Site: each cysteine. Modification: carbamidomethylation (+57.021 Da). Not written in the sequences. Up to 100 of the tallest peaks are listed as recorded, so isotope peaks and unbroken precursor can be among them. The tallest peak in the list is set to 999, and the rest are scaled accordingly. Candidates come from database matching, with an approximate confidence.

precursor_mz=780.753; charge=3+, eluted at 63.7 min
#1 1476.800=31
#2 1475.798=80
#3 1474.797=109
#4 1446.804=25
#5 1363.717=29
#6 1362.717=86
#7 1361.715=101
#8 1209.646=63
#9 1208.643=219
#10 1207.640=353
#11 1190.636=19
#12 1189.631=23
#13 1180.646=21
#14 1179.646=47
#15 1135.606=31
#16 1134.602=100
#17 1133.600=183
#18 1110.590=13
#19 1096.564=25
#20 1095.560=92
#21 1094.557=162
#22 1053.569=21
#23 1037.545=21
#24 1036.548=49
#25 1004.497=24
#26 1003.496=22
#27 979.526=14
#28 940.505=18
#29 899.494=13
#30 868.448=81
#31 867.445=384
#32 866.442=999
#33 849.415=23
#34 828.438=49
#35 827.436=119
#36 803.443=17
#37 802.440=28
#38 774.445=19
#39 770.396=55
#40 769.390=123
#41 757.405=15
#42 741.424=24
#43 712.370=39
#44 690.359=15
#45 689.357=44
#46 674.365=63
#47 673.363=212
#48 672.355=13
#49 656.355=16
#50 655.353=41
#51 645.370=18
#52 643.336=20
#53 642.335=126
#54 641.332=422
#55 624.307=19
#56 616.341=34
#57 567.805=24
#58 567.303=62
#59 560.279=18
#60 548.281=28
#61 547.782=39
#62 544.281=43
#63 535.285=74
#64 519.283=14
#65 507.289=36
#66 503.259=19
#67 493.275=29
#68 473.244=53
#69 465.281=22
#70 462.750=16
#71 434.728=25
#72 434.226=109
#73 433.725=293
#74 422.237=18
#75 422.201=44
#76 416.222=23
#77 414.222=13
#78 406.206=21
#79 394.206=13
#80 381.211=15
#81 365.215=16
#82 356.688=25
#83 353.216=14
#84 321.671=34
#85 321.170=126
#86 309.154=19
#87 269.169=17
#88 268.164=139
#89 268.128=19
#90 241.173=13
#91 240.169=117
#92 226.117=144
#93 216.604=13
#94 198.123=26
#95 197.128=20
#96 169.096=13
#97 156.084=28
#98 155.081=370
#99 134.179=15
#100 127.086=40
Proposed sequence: GPPGPPGLPGPP[+15.9949]GLPGLPGAPAGPSGR
Confidence in the match: more likely than not
Observed mass: 2339.237 Da
Matched peaks: 416.222 y4; 473.244 y5; 544.281 y6; 641.332 y7; 321.170 y7(2+); 712.370 y8; 356.688 y8(2+); 769.390 y9; 866.442 y10; 433.725 y10(2+); 979.526 y11; 1036.548 y12; 1133.600 y13; 567.303 y13(2+); 757.405 y17(2+); 155.081 b2; 309.154 b4; 406.206 b5; 503.259 b6; 560.279 b7; 673.363 b8; 827.436 b10; 1094.557 b13; 1207.640 b14; 1361.715 b16; 1474.797 b17; 624.307 y7-NH3; 849.415 y10-NH3; 655.353 b8-H2O; 1189.631 b14-H2O; 127.086 a2; 645.370 a8; 1179.646 a14; 1446.804 a17; 169.096 internal AP; 226.117 internal PGA; 268.128 internal GPP[+15.9949]; 268.164 internal PGL; 365.215 internal PPGL; 381.211 internal PP[+15.9949]GL; 394.206 internal PGAPA; 422.201 internal PGPP[+15.9949]G; 422.237 internal PGLPG; 493.275 internal PGLPGA; 535.285 internal PGPP[+15.9949]GL; 156.084 b2 iso1; 269.169 internal PGL iso1; 321.671 y7(2+) iso1; 434.226 y10(2+) iso1; 434.728 y10(2+) iso2; 567.805 y13(2+) iso1; 642.335 y7 iso1; 643.336 y7 iso2; 656.355 b8-H2O iso1; 674.365 b8 iso1; 770.396 y9 iso1; 828.438 b10 iso1; 867.445 y10 iso1; 868.448 y10 iso2; 1037.545 y12 iso1; 1095.560 b13 iso1; 1096.564 b13 iso2; 1134.602 y13 iso1; 1135.606 y13 iso2; 1180.646 a14 iso1; 1190.636 b14-H2O iso1; 1208.643 b14 iso1; 1209.646 b14 iso2; 1362.717 b16 iso1; 1363.717 b16 iso2; 1475.798 b17 iso1; 1476.800 b17 iso2

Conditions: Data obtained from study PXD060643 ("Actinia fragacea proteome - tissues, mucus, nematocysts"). Sample: Actinia fragacea. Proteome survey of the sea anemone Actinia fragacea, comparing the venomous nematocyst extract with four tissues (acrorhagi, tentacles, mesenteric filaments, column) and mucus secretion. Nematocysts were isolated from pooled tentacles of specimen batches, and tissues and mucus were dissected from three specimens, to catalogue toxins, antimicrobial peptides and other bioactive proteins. SDT lysis with sonication (tissues homogenised), FASP with trypsin digestion, C18 desalting; nano-LC-MS/MS on PepMap C18 column, Q Exactive HF, positive mode, data-dependent top-15 acquisition. Sample details: extract: SDT buffer protein extract, trypsin digest. The peptides come from proteins digested with trypsin. Note that the data were acquired on Q Exactive HF with HCD fragmentation.